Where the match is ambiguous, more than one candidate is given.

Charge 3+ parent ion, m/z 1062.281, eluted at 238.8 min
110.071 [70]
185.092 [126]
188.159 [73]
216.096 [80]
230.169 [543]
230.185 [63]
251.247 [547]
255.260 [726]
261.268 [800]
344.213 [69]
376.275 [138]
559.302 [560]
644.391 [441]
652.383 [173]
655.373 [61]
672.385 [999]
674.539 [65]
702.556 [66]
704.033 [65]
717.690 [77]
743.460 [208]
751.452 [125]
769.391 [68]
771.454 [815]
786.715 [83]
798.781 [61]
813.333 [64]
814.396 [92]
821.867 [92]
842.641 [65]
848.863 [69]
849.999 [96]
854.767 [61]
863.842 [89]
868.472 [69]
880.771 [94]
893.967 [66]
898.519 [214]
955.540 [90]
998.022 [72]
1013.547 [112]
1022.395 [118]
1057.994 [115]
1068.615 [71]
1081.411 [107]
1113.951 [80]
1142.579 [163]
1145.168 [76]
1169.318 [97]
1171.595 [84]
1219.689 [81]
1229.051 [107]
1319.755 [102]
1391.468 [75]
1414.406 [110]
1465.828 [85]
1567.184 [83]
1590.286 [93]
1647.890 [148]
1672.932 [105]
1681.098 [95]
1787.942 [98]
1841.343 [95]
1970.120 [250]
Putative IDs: {"(tmt)-NTNLVPSIFPLLFK(tmt)EDFVFEK(tmt)": "very high, 99%"}
Formula: C145[13C]12H241N28[15N]3O38 | Explained intensity: 46% | Source protein: Uncharacterized protein (MGAL_10B014268, A0A8B6FAX6) | Taxon: Mytilus galloprovincialis | Measured neutral mass: 3183.821 Da | Order not shown by the fragments: T2-N3, P6-S7, P10-K14, F19-E20
Peak identities:
y1: 376.275
y3: 652.383
y4: 751.452
y5: 898.519
y6: 1013.547
y7: 1142.579
y12: 1970.120
b1: 344.213
b3: 559.302
b4: 672.385
b5: 771.454
b7: 955.540
b8: 1068.615
a4: 644.391
a5: 743.460
cleaved tag: 230.169

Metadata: Organism(s): Mytilus galloprovincialis. enzyme=trypsin. Instrument used: LTQ Orbitrap Elite.